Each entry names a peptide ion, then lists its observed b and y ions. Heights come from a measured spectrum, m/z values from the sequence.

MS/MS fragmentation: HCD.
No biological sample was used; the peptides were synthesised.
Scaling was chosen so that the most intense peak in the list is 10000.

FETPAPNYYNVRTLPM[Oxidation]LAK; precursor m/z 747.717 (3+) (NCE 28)
147.1128:516[y1] 218.1499:302[y2] 277.1183:5112[b2] 331.2340:232[y3] 378.1660:1622[b3]
575.3221:559[y5] 661.3685:182[y11^2] 742.9001:306[y12^2] 799.9216:433[y13^2] 848.4480:10000[y14^2]
883.9666:2499[y15^2] 932.4929:8862[y16^2] 983.0168:2668[y17^2] 1047.5381:232[y18^2] 1048.0195:220[b18^2]
1158.6664:177[y10] 1321.7296:250[y11]

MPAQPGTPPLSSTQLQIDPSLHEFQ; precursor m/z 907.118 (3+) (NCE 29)
147.0764:3489[y1] 294.1448:681[y2] 300.1376:544[b3] 428.1962:3638[b4] 429.2112:837[y7^2]
560.2463:2479[y4] 607.2960:389[y10^2] 683.3181:6846[b7] 760.3624:540[y6] 780.3709:327[b8]
857.4152:10000[y7] 972.4421:4976[y8] 990.5077:2603[b10] 1019.0180:606[y18^2] 1077.5398:1274[b11]
1085.5262:3147[y9] 1146.5790:983[y21^2] 1164.5718:650[b12] 1213.5848:1617[y10] 1213.6046:1617[b23^2]
1265.6195:751[b13] 1326.6688:1766[y11] 1393.6780:974[b14] 1506.7621:644[b15]

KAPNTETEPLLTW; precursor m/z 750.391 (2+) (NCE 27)
200.1394:332[b2] 205.0972:3555[y1] 306.1448:10000[y2] 411.2350:119[b4] 419.2289:598[y3]
436.2114:122[b8^2] 484.7378:1572[b9^2] 512.2827:163[b5] 541.2798:731[b10^2] 597.8219:1035[b11^2]
629.3657:1333[y5] 641.3253:443[b6] 648.3457:2698[b12^2] 742.3730:351[b7] 758.4083:80[y6]
871.4156:3071[b8] 968.4683:164[b9] 1081.5524:4719[b10] 1194.6365:5576[b11] 1295.6842:1232[b12]
1300.6420:79[y11]

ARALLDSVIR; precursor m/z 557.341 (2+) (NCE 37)
175.1190:7544[y1] 228.1455:1772[b2] 263.1790:26[b5^2] 288.2030:557[y2] 299.1826:420[b3]
320.6925:117[b6^2] 351.7109:21[y6^2] 364.2085:357[b7^2] 387.2714:248[y3] 412.2667:454[b4]
413.7427:56[b8^2] 470.2847:27[b9^2] 474.3035:10000[y4] 521.8220:507[y9^2] 525.3508:563[b5]
589.3304:2343[y5] 640.3777:7061[b6] 702.4145:2764[y6] 727.4097:2668[b7] 815.4985:1898[y7]
826.4781:3132[b8] 886.5356:4084[y8] 939.5622:987[b9]

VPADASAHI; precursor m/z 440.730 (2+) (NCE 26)
132.1019:100[y1] 197.1284:531[b2] 268.1656:95[b3] 269.1608:417[y2] 340.1979:74[y3]
375.1825:346[b8^2] 383.1925:68[b4] 391.1956:10000[y8^2] 427.2299:144[y4] 498.2671:354[y5]
612.2988:105[b7] 613.2940:1036[y6] 684.3311:1923[y7] 781.3839:1154[y8]

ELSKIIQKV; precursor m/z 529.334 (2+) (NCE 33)
118.0863:1150[y1] 243.1339:3091[b2] 246.1812:10000[y2] 330.1660:570[b3] 364.7551:718[y6^2]
374.2398:2568[y3] 408.2711:3179[y7^2] 458.2609:1481[b4] 464.8131:2040[y8^2] 470.7949:5327[b8^2]
487.3239:3372[y4] 571.3450:3599[b5] 600.4079:2905[y5] 684.4291:2318[b6] 728.5029:1454[y6]
812.4876:1554[b7] 815.5349:5952[y7] 928.6190:210[y8] 940.5826:470[b8]

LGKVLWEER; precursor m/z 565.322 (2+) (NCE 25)
171.1128:167[b2] 175.1190:923[y1] 299.2078:3018[b3] 304.1616:2280[y2] 398.2762:6025[b4]
433.2041:1422[y3] 480.2691:5220[y7^2] 508.7798:5044[y8^2] 511.3603:2864[b5] 619.2834:5732[y4]
697.4396:856[b6] 732.3675:10000[y5] 826.4822:958[b7] 831.4359:7266[y6] 955.5247:408[b8]
959.5309:377[y7] 1016.5524:721[y8]

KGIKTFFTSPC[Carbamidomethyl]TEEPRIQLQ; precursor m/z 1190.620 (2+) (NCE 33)
147.0764:871[y1] 186.1237:1806[b2] 260.1605:491[y2] 299.2078:5337[b3] 388.2191:221[y3]
427.3027:4773[b4] 528.3504:971[b5] 657.4042:897[y5] 675.4188:1079[b6] 754.4570:10000[y6]
822.4872:1144[b7] 883.4996:1488[y7] 923.5349:611[b8] 1010.5670:353[b9] 1012.5422:604[y8]
1113.5898:528[y9]

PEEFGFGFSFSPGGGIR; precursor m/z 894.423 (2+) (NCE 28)
175.1190:1390[y1] 227.1026:5269[b2] 345.2245:494[y3] 356.1452:9097[b3] 402.2459:405[y4]
459.2674:662[y5] 503.2137:3445[b4] 556.3202:6553[y6] 560.2351:1740[b5] 643.3522:4487[y7]
707.3035:2654[b6] 716.8541:682[y14^2] 764.3250:959[b7] 781.3754:594[y15^2] 790.4206:2871[y8]
845.8966:257[y16^2] 877.4526:7344[y9] 911.3934:1216[b8] 998.4254:643[b9] 1024.5210:2878[y10]
1081.5425:10000[y11] 1145.4939:319[b10] 1228.6110:3054[y12] 1232.5259:927[b11] 1285.6324:6426[y13]
1432.7008:3601[y14] 1561.7434:2236[y15] 1690.7860:466[y16]

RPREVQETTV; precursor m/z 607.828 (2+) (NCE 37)
118.0863:1578[y1] 219.1339:5728[y2] 254.1611:2700[b2] 319.6903:1294[b5^2] 383.7196:3442[b6^2]
410.2623:1018[b3] 448.2408:10000[b7^2] 481.2511:1702[y8^2] 498.7647:5137[b8^2] 549.2885:6294[b9^2]
638.3733:776[b5] 895.4744:929[b7] 961.4949:3208[y8] 1058.5476:4656[y9]

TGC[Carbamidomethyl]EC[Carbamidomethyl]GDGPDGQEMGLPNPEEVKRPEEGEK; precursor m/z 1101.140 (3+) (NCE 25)
147.1128:227[y1] 319.1071:1246[b3] 333.1768:300[y3] 448.1497:1033[b4] 462.2195:321[y4]
486.7591:213[y8^2] 536.2933:620[y9^2] 600.8146:581[y10^2] 608.1803:497[b5] 665.2018:240[b6]
688.3148:1180[y6] 713.8622:3728[y12^2] 770.8837:737[y13^2] 780.2287:2434[b7] 819.4101:10000[y14^2]
837.2502:345[b8] 844.4159:776[y7] 875.9521:892[y15^2] 904.4629:1917[y16^2] 969.9831:1665[y17^2]
972.5109:518[y8] 1034.5044:1293[y18^2] 1049.3298:832[b10] 1071.5793:330[y9] 1098.5337:313[y19^2]
1127.0444:3259[y20^2] 1184.5579:279[y21^2] 1200.6219:209[y10] 1233.0842:1350[y22^2] 1261.5950:4646[y23^2]
1307.5520:374[b24^2] 1319.1085:483[y24^2] 1347.6193:1559[y25^2] 1363.4525:280[b13] 1420.5996:258[b26^2]
1426.7173:514[y12] 1427.6345:1528[y26^2] 1492.1559:661[y27^2] 1494.4930:332[b14] 1637.8130:756[y14]
1664.5985:597[b16]

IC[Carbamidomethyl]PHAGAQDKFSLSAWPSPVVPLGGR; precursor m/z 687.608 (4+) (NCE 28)
175.1190:288[y1] 250.1530:2109[y5^2] 274.1220:2312[b2] 289.1619:428[y3] 299.6872:651[y6^2]
354.1683:45[b7^2] 371.1747:382[b3] 397.7478:7651[y8^2] 402.2459:482[y4] 441.2638:366[y9^2]
489.7902:3623[y10^2] 499.2987:10000[y5] 508.2337:425[b4] 528.5927:128[b15^3] 539.7585:135[b10^2]
579.2708:475[b5] 582.8298:455[y11^2] 590.6191:566[b16^3] 598.3671:2705[y6] 613.2928:223[b11^2]
622.9700:136[b17^3] 636.2922:169[b6] 651.9807:122[b18^3] 656.8088:393[b12^2] 684.3317:392[b19^3]
697.4355:1098[y7] 707.3293:307[b7] 713.3508:451[b13^2] 717.3544:94[b20^3] 750.3773:260[b21^3]
756.8668:375[b14^2] 792.3854:3247[b15^2] 794.4883:7002[y8] 820.4229:324[b23^3] 835.3879:328[b8]
881.5203:1643[y9] 885.4250:3276[b16^2] 950.4149:343[b9] 977.4674:641[b18^2] 978.5731:1962[y10]
1075.5281:335[b20^2] 1078.5099:109[b10] 1225.5782:100[b11] 1583.7634:75[b15]

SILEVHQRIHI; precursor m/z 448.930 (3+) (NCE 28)
132.1019:563[y1] 201.1234:2319[b2] 269.1608:1191[y2] 314.2074:152[b3] 402.2354:2445[y6^2]
443.2500:329[b4] 451.7696:2240[y7^2] 482.2722:133[b8^2] 516.2909:4280[y8^2] 538.3460:608[y4]
572.8329:10000[y9^2] 629.3749:272[y10^2] 666.4045:1638[y5] 803.4635:1385[y6] 902.5319:648[y7]
1031.5745:269[y8]